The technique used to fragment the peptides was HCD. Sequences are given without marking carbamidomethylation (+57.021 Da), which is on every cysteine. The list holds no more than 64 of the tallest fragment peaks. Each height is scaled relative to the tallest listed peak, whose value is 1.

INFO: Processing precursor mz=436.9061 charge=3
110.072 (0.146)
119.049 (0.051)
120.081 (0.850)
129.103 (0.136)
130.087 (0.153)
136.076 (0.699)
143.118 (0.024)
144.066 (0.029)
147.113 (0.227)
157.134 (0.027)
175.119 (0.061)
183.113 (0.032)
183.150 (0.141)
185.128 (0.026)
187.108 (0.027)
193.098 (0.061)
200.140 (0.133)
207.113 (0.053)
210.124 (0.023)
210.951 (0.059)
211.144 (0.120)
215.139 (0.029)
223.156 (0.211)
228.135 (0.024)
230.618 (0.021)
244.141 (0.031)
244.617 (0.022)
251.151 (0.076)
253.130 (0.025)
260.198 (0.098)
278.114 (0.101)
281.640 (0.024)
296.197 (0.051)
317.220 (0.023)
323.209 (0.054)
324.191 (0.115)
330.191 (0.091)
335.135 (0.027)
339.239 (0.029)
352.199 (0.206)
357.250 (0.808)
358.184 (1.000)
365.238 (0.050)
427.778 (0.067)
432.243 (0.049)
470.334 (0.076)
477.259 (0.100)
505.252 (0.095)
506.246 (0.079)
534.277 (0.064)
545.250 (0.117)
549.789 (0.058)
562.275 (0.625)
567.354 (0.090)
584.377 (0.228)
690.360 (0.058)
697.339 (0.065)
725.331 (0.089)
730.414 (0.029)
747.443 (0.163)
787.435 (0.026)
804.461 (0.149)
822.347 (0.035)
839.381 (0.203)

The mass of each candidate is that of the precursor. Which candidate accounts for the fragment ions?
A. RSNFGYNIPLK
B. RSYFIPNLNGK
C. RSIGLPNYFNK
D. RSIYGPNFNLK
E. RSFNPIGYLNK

(A)
Matched b and y ions by option: 15 for A, 2 for B, 2 for C, 3 for D and 5 for E.

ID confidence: almost certain
What each peak is: 120.081 F immonium | 129.103 y1-H2O+ | 130.087 y1-NH3+ | 136.076 Y immonium | 147.113 y1+ | 183.150 internal IP-CO | 200.140 internal NI-CO | 211.144 internal IP | 228.135 internal NI | 244.141 b2+ | 244.617 b4-NH3++ | 253.130 b4++ | 260.198 y2+ | 278.114 internal YN | 281.640 b5++ | 330.191 a3+ | 335.135 internal GYN | 339.239 y3-H2O+ | 357.250 y3+ | 358.184 b3+ | 470.334 y4+ | 477.259 a4+ | 505.252 b4+ | 534.277 a5+ | 545.250 b5-NH3+ | 562.275 b5+ | 567.354 y5-NH3+ | 584.377 y5+ | 697.339 a6+ | 725.331 b6+ | 730.414 y6-NH3+ | 747.443 y6+ | 787.435 y7-NH3+ | 804.461 y7+ | 822.347 b7-NH3+ | 839.381 b7+